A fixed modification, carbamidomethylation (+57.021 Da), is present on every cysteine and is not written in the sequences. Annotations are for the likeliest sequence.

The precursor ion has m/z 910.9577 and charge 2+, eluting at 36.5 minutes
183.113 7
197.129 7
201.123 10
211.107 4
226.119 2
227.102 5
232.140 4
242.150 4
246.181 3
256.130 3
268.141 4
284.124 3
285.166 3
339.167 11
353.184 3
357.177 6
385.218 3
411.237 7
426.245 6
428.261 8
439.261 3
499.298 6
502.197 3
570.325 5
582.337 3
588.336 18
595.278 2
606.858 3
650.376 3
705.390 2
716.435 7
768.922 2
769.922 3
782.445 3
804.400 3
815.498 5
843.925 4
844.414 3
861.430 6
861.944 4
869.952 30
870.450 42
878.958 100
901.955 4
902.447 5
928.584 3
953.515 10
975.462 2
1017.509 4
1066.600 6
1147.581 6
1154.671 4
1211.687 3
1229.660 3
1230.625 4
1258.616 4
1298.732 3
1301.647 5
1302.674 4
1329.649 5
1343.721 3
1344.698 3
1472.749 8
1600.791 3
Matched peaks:
  232.140 y2
  428.261 y4
  499.298 y5
  1017.509 y10
  285.166 b2
  804.400 b6
  861.430 b7
  975.462 b8
  411.237 y4-NH3
  582.337 y6-CH4SO
  782.445 y8-CH4SO
  953.515 y10-CH4SO
  1066.600 y11-CH4SO
  1229.660 y12-CH4SO
  1472.749 y14-CH4SO
  268.141 b2-NH3
  1258.616 b11-CH4SO
  1329.649 b12-CH4SO
  878.958 precursor-CH4SO++
  901.955 precursor-H2O++
  902.447 precursor-NH3++
Rank 1: QRENYLGNSLM[Oxidation]APVGR (prob. 90%)
Molecular formula: C76H125N25O25S | Precursor error: +0.5 ppm | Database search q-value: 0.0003 | Protein: Multiple myeloma tumor-associated protein 2 (MMTAG2, Q9BU76) | Residues: 26-41 | Taxon: Homo sapiens | Neutral mass: 1819.901 Da

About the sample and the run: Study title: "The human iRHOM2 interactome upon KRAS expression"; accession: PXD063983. The specimen is from Homo sapiens. Conditions of this sample: material: cells (anti-HA immunoprecipitate); genotype: HA-iRhom2 wild type; treatment: KRAS G12V expression; medium: DMEM high glucose with 10% FBS; extract: anti-HA pull-down, on-bead tryptic digest. Digest: trypsin. Fragmentation was carried out by HCD, with Q Exactive as the instrument.